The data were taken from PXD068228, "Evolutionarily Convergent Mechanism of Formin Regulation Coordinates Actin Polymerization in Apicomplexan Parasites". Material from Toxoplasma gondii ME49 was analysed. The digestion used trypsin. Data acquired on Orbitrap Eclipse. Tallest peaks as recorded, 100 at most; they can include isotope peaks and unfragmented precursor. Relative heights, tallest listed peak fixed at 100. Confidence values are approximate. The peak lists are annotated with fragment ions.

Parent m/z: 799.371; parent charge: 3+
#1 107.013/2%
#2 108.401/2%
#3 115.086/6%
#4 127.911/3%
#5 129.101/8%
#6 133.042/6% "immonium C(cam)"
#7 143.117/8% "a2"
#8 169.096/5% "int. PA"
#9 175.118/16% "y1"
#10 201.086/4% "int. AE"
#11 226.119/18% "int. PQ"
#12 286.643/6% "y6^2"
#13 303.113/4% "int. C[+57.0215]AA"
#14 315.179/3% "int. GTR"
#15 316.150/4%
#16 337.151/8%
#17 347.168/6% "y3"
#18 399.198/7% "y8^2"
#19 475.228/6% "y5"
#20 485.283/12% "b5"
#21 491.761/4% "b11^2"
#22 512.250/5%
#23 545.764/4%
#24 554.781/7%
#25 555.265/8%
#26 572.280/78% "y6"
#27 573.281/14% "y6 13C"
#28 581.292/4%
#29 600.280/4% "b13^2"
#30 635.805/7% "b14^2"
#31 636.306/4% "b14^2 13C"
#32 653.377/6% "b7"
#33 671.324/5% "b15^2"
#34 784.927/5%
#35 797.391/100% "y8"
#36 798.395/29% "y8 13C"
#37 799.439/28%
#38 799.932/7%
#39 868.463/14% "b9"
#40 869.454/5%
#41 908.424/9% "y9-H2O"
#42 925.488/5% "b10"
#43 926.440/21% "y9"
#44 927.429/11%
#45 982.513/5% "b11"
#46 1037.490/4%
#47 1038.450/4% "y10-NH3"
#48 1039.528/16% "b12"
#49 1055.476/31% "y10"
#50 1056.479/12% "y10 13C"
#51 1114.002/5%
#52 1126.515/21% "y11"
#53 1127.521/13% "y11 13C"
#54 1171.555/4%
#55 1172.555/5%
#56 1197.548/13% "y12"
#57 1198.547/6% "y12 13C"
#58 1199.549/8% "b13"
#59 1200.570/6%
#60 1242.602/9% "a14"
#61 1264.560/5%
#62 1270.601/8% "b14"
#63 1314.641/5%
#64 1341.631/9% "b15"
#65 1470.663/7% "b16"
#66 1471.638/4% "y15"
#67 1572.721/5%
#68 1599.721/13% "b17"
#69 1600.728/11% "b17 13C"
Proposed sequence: GLGTRPASQGGGC[+57.0215]AAEEPQPGAGDR
How sure: 99%
Mods: carbamidomethylation on C13 | Calculated mass: 2395.0935 Da | Explained intensity: 79% | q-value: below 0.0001 | Protein: AP2 domain transcription factor AP2VIII-2 (AP2VIII2, S8GJZ9) | Residues: 631-655